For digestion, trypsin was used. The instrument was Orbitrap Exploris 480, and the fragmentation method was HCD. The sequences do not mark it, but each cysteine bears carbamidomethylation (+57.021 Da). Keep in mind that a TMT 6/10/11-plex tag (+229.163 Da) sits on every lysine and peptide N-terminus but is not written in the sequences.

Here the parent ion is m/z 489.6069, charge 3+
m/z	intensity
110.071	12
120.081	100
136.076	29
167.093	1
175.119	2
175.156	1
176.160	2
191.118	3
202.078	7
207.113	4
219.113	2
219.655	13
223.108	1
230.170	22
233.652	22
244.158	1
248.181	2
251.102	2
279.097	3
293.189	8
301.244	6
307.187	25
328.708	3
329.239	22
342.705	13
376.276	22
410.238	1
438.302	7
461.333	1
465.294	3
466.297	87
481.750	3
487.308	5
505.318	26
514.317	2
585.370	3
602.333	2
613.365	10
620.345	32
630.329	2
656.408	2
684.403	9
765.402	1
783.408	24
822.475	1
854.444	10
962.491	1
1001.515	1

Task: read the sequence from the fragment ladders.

Neutral mass 1465.799 Da (precursor m/z 489.6069, 3+).

The y ions, taken from the C-terminus, build up from water plus a proton (19.018):
y1 376.276: +357.258 = K(+229.16)
y2 505.318: +129.042 = E
y3 620.345: +115.027 = D
y4 783.408: +163.063 = Y
y5 854.444: +71.036 = A
y6 1001.515: +147.071 = F
From: last y ion; to: whole peptide (MH+); difference: 465.29 = possibly H + V, after taking off the terminal +229.16 (order not shown)

b ladder as read from the N-terminus, with a proton (1.007) as the base:
b1 329.239: +328.232 = V with the terminal +229.16
b2 466.297: +137.058 = H
b3 613.365: +147.068 = F
b4 684.403: +71.038 = A
b6 962.491: +278.088 = possibly D + Y, or M + M(+15.99) (order not shown)
Step from the last b ion to MH+ less water: 486.30 = possibly E + K(+229.16) (order not shown)

Peptide match VHFAYDEK; calc. mass 1465.797 Da.

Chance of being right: 99%
Matched peaks: 376.276 y1; 505.318 y2; 620.345 y3; 783.408 y4; 854.444 y5; 1001.515 y6; 329.239 b1; 466.297 b2; 233.652 b2^2; 613.365 b3; 307.187 b3^2; 684.403 b4; 342.705 b4^2; 962.491 b6; 481.750 b6^2; 487.308 y2-18; 244.158 y2-18^2; 602.333 y3-18; 765.402 y4-18; 301.244 a1; 438.302 a2; 585.370 a3; 656.408 a4; 191.118 internal FA-28; 219.113 internal FA; 251.102 internal YD-28; 279.097 internal YD; 110.071 H immonium; 120.081 F immonium; 136.076 Y immonium; 230.170 tag ion